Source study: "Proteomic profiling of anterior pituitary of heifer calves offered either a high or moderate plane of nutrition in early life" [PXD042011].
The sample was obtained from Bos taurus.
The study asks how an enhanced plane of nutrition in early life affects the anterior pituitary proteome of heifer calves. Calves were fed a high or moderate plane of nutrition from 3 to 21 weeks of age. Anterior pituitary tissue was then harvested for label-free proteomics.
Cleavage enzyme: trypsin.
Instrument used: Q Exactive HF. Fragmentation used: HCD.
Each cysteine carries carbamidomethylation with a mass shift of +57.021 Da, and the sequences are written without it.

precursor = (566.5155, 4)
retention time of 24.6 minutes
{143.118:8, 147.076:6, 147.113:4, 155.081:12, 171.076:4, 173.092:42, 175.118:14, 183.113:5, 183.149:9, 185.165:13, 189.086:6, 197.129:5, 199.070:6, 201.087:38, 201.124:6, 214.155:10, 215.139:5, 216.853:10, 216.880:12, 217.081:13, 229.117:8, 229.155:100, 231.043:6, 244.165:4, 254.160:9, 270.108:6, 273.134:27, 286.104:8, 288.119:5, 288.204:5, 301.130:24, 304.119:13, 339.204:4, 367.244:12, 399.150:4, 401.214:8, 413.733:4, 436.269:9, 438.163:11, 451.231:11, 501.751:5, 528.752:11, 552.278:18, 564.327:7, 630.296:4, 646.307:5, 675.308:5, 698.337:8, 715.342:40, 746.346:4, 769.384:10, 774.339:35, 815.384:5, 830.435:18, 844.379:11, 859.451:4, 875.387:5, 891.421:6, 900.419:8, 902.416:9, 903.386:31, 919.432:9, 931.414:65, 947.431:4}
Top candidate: SSELPENHNQNIMAGEVHEK
Conf.: 85%
Alternatives: anything else - 15%
PTMs: none
Chemical formula: C93H147N29O35S
Explained intensity: 12%
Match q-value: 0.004
Protein's organism: Bos taurus
Measured neutral mass: 2262.033 Da
Stretches of unproven order: S1-E3, L4-P5, E6-I12, G15-E19
Assigned peaks:
* 774.339 = b14-H2O(2+)
* 304.119 = b3
* 769.384 = y7
* 286.104 = b3-H2O
* 900.419 = y8
* 698.337 = y6
* 147.076 = a2
* 875.387 = y15(2+)
* 147.113 = y1
Probably co-isolated: AESEYTFER, 2+, precursor 566.25. Ions: y1 175.118, b2 201.087, b3 288.119, y3 451.231, y4 552.278, y5 715.342, y6 844.379, y7 931.414